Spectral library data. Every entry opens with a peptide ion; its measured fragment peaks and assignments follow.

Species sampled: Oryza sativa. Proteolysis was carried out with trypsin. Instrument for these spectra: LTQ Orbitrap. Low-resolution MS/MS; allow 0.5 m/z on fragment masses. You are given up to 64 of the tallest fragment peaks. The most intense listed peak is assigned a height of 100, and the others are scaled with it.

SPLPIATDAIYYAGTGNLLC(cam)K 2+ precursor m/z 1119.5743
509.27; 3%
682.33; 3%
698.51; 3%
704.50; 3%
715.47; 100%
716.47; 28%
795.46; 4% "b8"
828.52; 17%
829.47; 5%
862.43; 14% "y8"
933.62; 11%
941.55; 18%
942.50; 3%
961.25; 3%
962.19; 7%
971.01; 13% "y18^2"
971.67; 4%
979.43; 10% "b10"
998.21; 8%
1027.82; 5%
1054.78; 13%
1096.45; 18% "y10"
1097.48; 4% "y10 isotope"
1101.45; 11%
1102.30; 6%
1166.58; 3%
1183.45; 9%
1191.48; 5%
1248.68; 8%
1249.78; 4%
1259.48; 25% "y11"
1260.72; 7%
1278.66; 4%
1296.48; 12%
1297.55; 11%
1305.47; 4% "b12"
1358.45; 3%
1372.60; 10% "y12"
1376.41; 8%
1379.82; 3%
1391.48; 7%
1392.49; 5%
1409.58; 16%
1410.67; 10%
1443.64; 8% "y13"
1466.71; 6%
1467.73; 5%
1504.72; 24%
1505.76; 16%
1506.92; 3%
1522.71; 68%
1523.71; 47%
1524.77; 12%
1558.38; 4%
1659.73; 12% "y15"
1660.73; 3% "y15 isotope"
1730.70; 6% "y16"
1931.89; 7% "b19"
1932.84; 5% "b19 isotope"
1934.02; 3%
1940.87; 6% "y18"
1950.32; 8%
1951.01; 4%
1952.07; 3%
Match confidence: 98%

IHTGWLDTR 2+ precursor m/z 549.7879
166.09; 1%
223.19; 1% "a2"
232.18; 1%
234.24; 4%
251.18; 20% "b2"
252.16; 2%
276.20; 69% "y2"
277.28; 5%
290.25; 2%
334.25; 4% "b3-H2O"
352.30; 6% "b3"
391.29; 2%
484.48; 6%
493.53; 10% "y8^2"
504.27; 3% "y4"
519.02; 4%
531.56; 3%
532.35; 6%
532.96; 2%
540.94; 100% "parent-H2O^2"
573.27; 1%
595.29; 2% "b5"
690.47; 3%
708.44; 1% "b6"
747.42; 14% "y6"
748.55; 4% "y6 isotope"
805.35; 41% "b7-H2O"
806.33; 17% "b7-H2O isotope"
823.36; 27% "b7"
824.46; 7% "b7 isotope"
830.35; 6% "y7-H2O"
831.42; 3%
848.46; 38% "y7"
849.50; 10% "y7 isotope"
Match confidence: 99%

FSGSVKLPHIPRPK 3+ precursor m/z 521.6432
207.02; 6%
235.17; 8% "b2"
253.92; 4%
369.32; 3%
375.04; 5%
403.41; 5%
406.85; 4%
437.55; 4%
443.65; 9%
444.58; 4%
451.35; 5%
454.52; 7%
460.07; 4%
463.36; 9%
464.14; 4%
468.33; 3%
469.21; 3%
472.59; 10%
473.46; 6%
476.31; 7%
477.31; 28% "b9^2"
478.11; 6%
479.44; 27% "y8^2 or y4-H2O"
484.30; 4%
493.39; 4%
497.38; 100% "y4"
498.41; 18% "y4 isotope"
500.26; 4%
504.33; 17%
510.28; 20%
512.70; 10%
513.69; 4%
533.90; 15% "b10^2"
534.55; 4%
543.39; 11% "y9^2"
563.01; 4%
593.49; 8%
602.26; 3%
610.52; 16% "y5"
636.45; 3% "y11^2"
644.54; 3%
655.89; 5%
656.78; 3%
664.97; 43% "y12^2"
665.62; 30%
667.87; 3%
688.55; 4%
691.27; 5%
696.47; 25%
697.18; 6%
708.67; 27% "y13^2"
713.65; 3%
717.97; 10%
718.65; 9%
719.55; 6%
721.74; 3%
730.64; 5%
747.74; 4%
832.57; 6%
843.11; 12%
844.12; 4%
844.72; 6%
845.56; 4%
953.61; 10% "b9"
Match confidence: 99%

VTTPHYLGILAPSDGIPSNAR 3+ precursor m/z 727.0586
354.93; 4%
439.88; 3%
468.19; 3%
470.10; 4%
498.37; 3%
507.47; 44% "y10^2"
525.46; 3%
533.17; 3%
533.92; 2%
536.32; 2% "b5"
539.47; 4%
542.72; 9% "y11^2"
544.27; 79% "y5"
545.55; 5%
548.28; 5% "b10^2"
553.49; 3%
561.26; 3%
565.79; 11%
569.83; 5%
574.74; 11% "b11-H2O^2"
581.31; 2%
583.87; 23% "b11^2"
599.35; 2% "y12^2"
604.09; 2%
626.39; 2%
657.59; 3%
667.02; 3%
669.62; 3%
674.59; 2%
684.31; 4% "y14^2"
691.15; 2%
691.95; 2%
700.44; 2%
709.34; 4%
710.18; 2%
711.20; 3%
714.42; 14% "y7"
715.30; 6% "y7 isotope"
717.76; 6%
718.51; 2%
761.86; 9% "b15^2"
782.98; 4%
800.41; 10%
804.40; 9%
809.31; 24% "b16-H2O^2"
818.40; 100% "b16^2"
819.58; 4%
829.46; 5% "y8"
859.72; 2%
916.41; 5% "y9"
959.64; 2%
967.74; 5%
982.48; 4% "b9"
989.75; 2%
995.54; 6%
1013.44; 43% "y10"
1014.54; 5% "y10 isotope"
1053.27; 4%
1067.33; 4%
1084.58; 4% "y11"
1094.76; 2%
1095.60; 8% "b10"
1166.55; 46% "b11"
1167.51; 3% "b11 isotope"
Match confidence: 99%

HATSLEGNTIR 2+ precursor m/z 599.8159
181.07; 2% "a2"
209.17; 16% "b2"
237.17; 2%
248.13; 4%
310.27; 3% "b3"
397.29; 1%
492.43; 2%
498.73; 1%
510.21; 3% "b5"
520.79; 4%
522.38; 1%
546.70; 1%
560.39; 9% "y5"
563.58; 1%
566.62; 3%
568.97; 3%
575.41; 1%
582.04; 11%
582.98; 2%
587.80; 4%
590.79; 100% "parent-H2O^2"
591.41; 19%
592.05; 1%
621.33; 1%
639.25; 6% "b6"
689.36; 9% "y6"
690.51; 1% "y6 isotope"
711.82; 2%
712.49; 2%
733.09; 1%
780.56; 13%
781.43; 5%
802.38; 5% "y7"
811.65; 1%
889.45; 15% "y8"
890.44; 3% "y8 isotope"
972.43; 10% "y9-H2O"
973.40; 2%
990.49; 43% "y9"
991.65; 7% "y9 isotope"
1024.58; 1%
1043.55; 2% "y10-H2O"
1061.52; 7% "y10"
Match confidence: 99%